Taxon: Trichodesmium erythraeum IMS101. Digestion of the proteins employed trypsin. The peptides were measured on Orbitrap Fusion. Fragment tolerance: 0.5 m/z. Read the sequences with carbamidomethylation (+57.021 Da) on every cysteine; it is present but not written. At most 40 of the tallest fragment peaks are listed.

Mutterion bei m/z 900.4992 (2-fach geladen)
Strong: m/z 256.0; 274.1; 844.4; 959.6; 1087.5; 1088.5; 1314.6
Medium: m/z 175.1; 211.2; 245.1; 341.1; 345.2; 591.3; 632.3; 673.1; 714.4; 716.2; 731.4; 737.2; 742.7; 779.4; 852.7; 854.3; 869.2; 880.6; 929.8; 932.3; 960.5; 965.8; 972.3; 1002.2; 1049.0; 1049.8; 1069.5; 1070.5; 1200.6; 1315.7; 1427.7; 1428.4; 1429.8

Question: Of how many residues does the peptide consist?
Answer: The peptide is 17 residues long.

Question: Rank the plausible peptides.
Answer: SSVVLNIQDIVSEAAVR
Certainty: strong, 95%

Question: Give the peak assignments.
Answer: {"y1": 175.1, "y3": 345.2, "y6": 632.3, "y7": 731.4, "y8": 844.4, "y9": 959.6, "y10": 1087.5, "y11": 1200.6, "y12": 1314.6, "y13": 1427.7, "y13^2": 714.4, "b10": 1069.5, "b3-H2O or y2-H2O": 256.0, "y2 or b3": 274.1, "y9 13C": 960.5, "y10 13C": 1088.5, "y12 13C": 1315.7}

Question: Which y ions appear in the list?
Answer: y1, y3, y6, y7, y8, y9, y10, y11, y12 and y13.

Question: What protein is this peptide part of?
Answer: Glycosyl transferase, group 1 (Tery_1522, Q115L8), residues 131 to 147.

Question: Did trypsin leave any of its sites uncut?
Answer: Missed cleavages: none.

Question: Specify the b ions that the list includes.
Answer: b10.